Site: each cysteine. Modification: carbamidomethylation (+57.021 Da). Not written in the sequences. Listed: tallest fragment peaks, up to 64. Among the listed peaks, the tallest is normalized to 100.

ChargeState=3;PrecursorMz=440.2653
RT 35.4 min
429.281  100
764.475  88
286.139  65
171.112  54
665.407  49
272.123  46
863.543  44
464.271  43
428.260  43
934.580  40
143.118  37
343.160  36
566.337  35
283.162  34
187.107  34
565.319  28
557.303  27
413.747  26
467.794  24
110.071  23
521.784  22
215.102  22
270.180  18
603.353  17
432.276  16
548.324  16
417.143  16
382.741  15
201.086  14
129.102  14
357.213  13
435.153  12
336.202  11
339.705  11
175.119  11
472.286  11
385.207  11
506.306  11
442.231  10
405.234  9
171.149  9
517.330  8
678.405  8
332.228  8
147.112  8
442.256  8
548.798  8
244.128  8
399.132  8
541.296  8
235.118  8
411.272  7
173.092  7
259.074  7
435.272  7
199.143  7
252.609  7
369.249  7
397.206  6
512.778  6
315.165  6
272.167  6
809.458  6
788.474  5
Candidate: LGDVAVVVHPGKK (confident, 99%)
Modified residues: none
Calculated mass: 1317.7769 Da
Error: -2.1 ppm
Protein match: Dihydropyrimidinase-related protein 5 (DPYSL5, Q9BPU6)
Neutral mass: 1317.774 Da
Fragment annotation: y(1) 147.11; y(3) 332.23; y(4) 429.28; y(5) 566.34; y(6) 665.41; y(7) 764.48; y(7)^2+ 382.74; y(8) 863.54; y(8)^2+ 432.28; y(9) 934.58; y(9)^2+ 467.79; y(10)^2+ 517.33; y(12)^2+ 603.35; b(2) 171.11; b(3) 286.14; b(4) 385.21; y(1)-H2O 129.10; y(4)-H2O 411.27; a(2) 143.12; a(4) 357.21; VV-CO internal 171.15; DV-CO internal 187.11; VV internal 199.14; DV internal 215.10; HP internal 235.12; VAV internal 270.18; GDV internal 272.12; VVH internal 336.20; GDVA internal 343.16; VAVV internal 369.25; VVVH internal 435.27; imm. H 110.07

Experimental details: The material is from Homo sapiens. MS2 fragmentation method: HCD.